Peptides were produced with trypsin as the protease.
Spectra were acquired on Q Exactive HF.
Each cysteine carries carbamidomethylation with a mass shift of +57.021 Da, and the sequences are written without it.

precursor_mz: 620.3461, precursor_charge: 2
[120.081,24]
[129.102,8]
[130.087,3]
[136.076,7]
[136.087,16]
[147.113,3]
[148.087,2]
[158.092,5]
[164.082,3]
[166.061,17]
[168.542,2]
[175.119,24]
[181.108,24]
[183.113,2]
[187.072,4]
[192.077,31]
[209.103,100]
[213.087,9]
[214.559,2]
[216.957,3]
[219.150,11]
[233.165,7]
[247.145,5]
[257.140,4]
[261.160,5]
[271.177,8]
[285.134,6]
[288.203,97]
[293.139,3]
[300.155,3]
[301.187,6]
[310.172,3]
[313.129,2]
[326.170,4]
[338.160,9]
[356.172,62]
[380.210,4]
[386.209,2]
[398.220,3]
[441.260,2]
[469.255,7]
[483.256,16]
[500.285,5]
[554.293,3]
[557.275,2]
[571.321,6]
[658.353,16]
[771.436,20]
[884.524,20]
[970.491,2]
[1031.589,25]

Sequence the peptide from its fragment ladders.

The 2+ precursor at m/z 620.3461 corresponds to a neutral mass of 1238.678 Da.

Beginning at water plus a proton (19.018), read the y ions from the C-terminus:
y1 175.119: +156.101 = R
y2 288.203: +113.084 = L/I
y4 500.285: +212.082 = possibly D + P (order not shown)
y5 571.321: +71.036 = A
y6 658.353: +87.032 = S
y7 771.436: +113.083 = L/I
y8 884.524: +113.088 = L/I
y9 1031.589: +147.065 = F
Difference between MH+ and the last y ion: 208.10 = possibly A + H (order not shown)

b-ion series, N-terminus onward, starting at 1.007 (a proton):
b2 209.103: +208.096 = possibly A + H (order not shown)
b3 356.172: +147.069 = F
b4 469.255: +113.083 = L/I

Partial sequence: {208.096}FLLSA{212.082}LR. L = Leu or Ile.

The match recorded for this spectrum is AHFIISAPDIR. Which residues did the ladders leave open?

- AH: calculated 208.096, observed 208.096
- PD: calculated 212.080, observed 212.082
Whole peptide: calculated 1238.677 Da, measured 1238.678.

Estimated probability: 0.99
Peak labels: {"209.103": "b2", "288.203": "y2", "356.172": "b3", "1031.589": "y9", "175.119": "y1", "181.108": "a2", "120.081": "imm(F)", "884.524": "y8", "771.436": "y7", "658.353": "y6", "483.256": "y4-NH3", "213.087": "int(PD)", "338.160": "b3-H2O", "271.177": "y2-NH3", "469.255": "b4", "233.165": "int(FI-CO)", "571.321": "y5", "285.134": "int(HF)", "158.092": "y1-NH3", "261.160": "int(FI)", "500.285": "y4", "257.140": "int(HF-CO)", "326.170": "int(PDI)", "554.293": "y5-NH3", "398.220": "int(HFI)", "441.260": "a4"}